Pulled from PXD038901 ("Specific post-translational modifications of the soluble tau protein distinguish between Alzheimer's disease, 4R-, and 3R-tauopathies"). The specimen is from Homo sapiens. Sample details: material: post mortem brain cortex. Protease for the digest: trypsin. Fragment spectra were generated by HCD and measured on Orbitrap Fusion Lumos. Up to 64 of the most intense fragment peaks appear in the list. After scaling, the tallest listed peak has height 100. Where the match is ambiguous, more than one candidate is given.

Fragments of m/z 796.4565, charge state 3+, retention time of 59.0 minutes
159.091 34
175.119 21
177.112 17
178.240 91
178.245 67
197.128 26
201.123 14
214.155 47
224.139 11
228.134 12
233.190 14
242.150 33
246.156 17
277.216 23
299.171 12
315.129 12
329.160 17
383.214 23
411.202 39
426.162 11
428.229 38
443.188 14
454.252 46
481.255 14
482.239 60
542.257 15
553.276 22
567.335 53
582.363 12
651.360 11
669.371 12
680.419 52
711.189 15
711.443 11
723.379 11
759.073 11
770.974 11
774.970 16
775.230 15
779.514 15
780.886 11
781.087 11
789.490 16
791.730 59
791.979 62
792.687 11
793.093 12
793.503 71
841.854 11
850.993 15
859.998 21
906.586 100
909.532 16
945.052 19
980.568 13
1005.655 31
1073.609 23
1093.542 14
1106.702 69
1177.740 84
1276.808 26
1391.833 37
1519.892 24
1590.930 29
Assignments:
imm(W): 159.091
y1: 175.119
int(TV): 201.123
a2: 214.155
b2-H2O: 224.139
int(VQ): 228.134
b2: 242.150
y2: 246.156
int(AVQ): 299.171
int(AQD): 315.129
int(WAA): 329.160
y3: 383.214
b3-NH3: 411.202
b3: 428.229
int(QAQD): 443.188
y4: 454.252
b4-H2O: 481.255
b4-NH3: 482.239
b5-NH3: 553.276
y5: 567.335
b6-H2O: 651.360
b6: 669.371
y6: 680.419
y7: 793.503
y16-H2O++: 850.993
y16++: 859.998
y8: 906.586
y17++: 909.532
y18++: 945.052
y19++: 980.568
y9: 1005.655
y20++: 1073.609
b10-H2O: 1093.542
y10: 1106.702
y11: 1177.740
y12: 1276.808
y13: 1391.833
y14: 1519.892
y15: 1590.930
Ranking:
1) QLWAAVQAQDVATVLLLLAHAR (prob. 0.99)
Modifications: none
Monoisotopic mass: 2386.3485 Da
Precursor mass error: -0.3 ppm
Bonds covered: 20 of 21
Source protein: Arf-GAP with GTPase, ANK repeat and PH domain-containing protein 2 (AGAP2, Q99490)
Observed mass: 2386.348 Da